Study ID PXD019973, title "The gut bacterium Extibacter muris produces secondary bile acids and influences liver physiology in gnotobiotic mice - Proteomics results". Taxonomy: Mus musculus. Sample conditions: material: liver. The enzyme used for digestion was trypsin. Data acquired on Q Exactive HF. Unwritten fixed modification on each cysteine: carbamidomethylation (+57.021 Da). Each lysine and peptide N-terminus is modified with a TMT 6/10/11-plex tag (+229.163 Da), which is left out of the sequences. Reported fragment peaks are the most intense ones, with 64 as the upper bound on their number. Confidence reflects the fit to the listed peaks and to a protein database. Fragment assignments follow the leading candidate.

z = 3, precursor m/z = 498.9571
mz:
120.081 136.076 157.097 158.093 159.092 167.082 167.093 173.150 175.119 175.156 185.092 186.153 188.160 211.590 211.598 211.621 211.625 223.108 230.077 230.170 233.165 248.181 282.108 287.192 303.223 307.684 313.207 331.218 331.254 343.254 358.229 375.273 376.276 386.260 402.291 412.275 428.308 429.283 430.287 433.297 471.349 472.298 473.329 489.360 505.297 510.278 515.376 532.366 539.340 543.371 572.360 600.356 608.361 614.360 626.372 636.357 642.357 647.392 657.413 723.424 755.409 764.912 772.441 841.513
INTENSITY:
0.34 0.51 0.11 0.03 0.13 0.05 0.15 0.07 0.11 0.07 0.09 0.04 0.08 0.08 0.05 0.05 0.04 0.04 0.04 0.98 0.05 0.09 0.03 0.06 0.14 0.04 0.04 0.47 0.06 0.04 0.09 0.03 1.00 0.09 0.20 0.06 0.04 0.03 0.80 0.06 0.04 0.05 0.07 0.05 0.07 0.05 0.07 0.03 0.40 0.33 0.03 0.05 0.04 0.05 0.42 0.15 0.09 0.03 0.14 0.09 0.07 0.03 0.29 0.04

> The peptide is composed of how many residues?
It contains 9 residues.

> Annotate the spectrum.
376.276 = y1 +K, 539.340 = y2 +Y, 626.372 = y3 +S, 723.424 = y4 +P, 331.218 = b1 +T, 430.287 = b2 +V, 543.371 = b3 +I, 657.413 = b4 +N, 772.441 = b5 +D, 608.361 = y3-H2O, 412.275 = b2-H2O, 755.409 = b5-NH3, 303.223 = a1, 402.291 = a2, 515.376 = a3, 157.097 = int(PS-CO), 167.082 = int(PS-H2O), 185.092 = int(PS), 230.077 = int(ND), 136.076 = imm Y, 230.170 = cleaved tag

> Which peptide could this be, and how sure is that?
TVINDPSYK 0.99

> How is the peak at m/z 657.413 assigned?
Identity of m/z 657.413: b4 - the first 4 residues (TVIN), charge 1+.

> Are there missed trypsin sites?
None.